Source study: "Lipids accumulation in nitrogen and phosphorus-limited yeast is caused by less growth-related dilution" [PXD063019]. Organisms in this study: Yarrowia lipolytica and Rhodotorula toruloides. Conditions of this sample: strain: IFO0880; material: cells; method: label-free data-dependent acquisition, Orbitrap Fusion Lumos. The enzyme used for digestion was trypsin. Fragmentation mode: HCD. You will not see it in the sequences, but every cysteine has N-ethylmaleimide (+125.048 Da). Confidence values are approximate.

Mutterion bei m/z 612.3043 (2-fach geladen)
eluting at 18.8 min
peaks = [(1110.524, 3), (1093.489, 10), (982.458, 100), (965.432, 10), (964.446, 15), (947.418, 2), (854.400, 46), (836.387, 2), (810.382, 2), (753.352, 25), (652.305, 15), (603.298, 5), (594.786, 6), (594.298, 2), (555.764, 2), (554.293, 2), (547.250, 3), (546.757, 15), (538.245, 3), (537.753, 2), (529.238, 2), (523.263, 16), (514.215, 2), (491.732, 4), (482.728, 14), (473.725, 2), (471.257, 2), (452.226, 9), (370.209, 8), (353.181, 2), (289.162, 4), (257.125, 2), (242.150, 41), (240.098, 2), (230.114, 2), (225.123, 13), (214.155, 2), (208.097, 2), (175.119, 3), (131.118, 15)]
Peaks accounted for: y1 = 175.119 | a2 = 214.155 | b2-NH3 = 225.123 | int QT = 230.114 | b2 = 242.150 | int QQ = 257.125 | y2 = 289.162 | b3-NH3 = 353.181 | b3 = 370.209 | y3 = 452.226 | b4 = 471.257 | y8-H2O²⁺ = 482.728 | y8²⁺ = 491.732 | y4 = 523.263 | y9-H2O²⁺ = 546.757 | y9-NH3²⁺ = 547.250 | b5-H2O = 554.293 | y9²⁺ = 555.764 | precursor-H2O²⁺ = 603.298 | y5 = 652.305 | y6 = 753.352 | y7-H2O = 836.387 | y7 = 854.400 | y8-H2O = 964.446 | y8-NH3 = 965.432 | y8 = 982.458 | y9-NH3 = 1093.489 | y9 = 1110.524
Best candidate: LQQTTEAYNR
How sure: confident, 99%
Calculated mass: 1222.5942 Da
Precursor error: -0.1 ppm
Explained intensity: 90%
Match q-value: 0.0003